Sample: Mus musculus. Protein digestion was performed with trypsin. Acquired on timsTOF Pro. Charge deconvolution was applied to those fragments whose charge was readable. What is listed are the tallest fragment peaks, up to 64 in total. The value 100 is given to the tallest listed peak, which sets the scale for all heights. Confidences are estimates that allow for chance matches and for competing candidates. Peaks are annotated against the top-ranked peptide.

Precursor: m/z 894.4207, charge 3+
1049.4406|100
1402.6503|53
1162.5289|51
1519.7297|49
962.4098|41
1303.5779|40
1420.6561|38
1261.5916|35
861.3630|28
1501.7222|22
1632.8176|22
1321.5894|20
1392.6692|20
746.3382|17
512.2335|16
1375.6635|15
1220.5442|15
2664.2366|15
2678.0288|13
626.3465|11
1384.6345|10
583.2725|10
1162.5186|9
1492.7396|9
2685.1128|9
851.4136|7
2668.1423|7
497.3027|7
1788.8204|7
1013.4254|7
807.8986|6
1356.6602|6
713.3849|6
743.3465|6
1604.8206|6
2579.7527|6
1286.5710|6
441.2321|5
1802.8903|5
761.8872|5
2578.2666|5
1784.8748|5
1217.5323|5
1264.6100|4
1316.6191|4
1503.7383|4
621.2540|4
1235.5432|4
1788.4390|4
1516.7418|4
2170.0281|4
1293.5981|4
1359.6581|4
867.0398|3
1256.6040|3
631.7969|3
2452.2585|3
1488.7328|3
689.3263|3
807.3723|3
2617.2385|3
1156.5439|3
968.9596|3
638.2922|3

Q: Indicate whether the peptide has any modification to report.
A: Yes. What should be reported: oxidation on M12 and deamidation on N22.

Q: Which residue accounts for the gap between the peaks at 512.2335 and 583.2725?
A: The spacing of 71.0390 matches alanine (A), whose residue mass is 71.0371.

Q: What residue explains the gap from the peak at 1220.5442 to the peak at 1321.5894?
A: The two peaks differ by 101.0452; this matches threonine (T), residue mass 101.0477.

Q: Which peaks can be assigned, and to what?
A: y4 at 512.2335, y5 +A at 583.2725, y6 +Y at 746.3382, y7 +D at 861.3630, y8 +T at 962.4098, y9 +S at 1049.4406, y10 +L at 1162.5289, y11 +V at 1261.5916, b5 at 497.3027, b6 +E at 626.3465, b7 +S at 713.3849, b12 at 1220.5442, b13 +T at 1321.5894, b14 +V at 1420.6561, b15 +V at 1519.7297, b16 +L at 1632.8176, b21 at 2170.0281, b12-CH4SO at 1156.5439, b13-H2O at 1303.5779, b14-CH4SO at 1356.6602, b14-H2O at 1402.6503, b15-H2O at 1501.7222, b16-H2O 2+ at 807.8986, b17-H2O 2+ at 851.4136, b18-H2O at 1802.8903, a13 at 1293.5981, a14 at 1392.6692, a16 at 1604.8206, internal PTLE at 441.2321

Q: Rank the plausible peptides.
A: GKPTLESSSDAM(+15.99)TVVLSTDYAN(+0.98)SYK, probability 95%

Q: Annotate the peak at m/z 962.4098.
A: It is y8 at m/z 962.4098: the last 8 residues (TDYANSYK), charge 1+.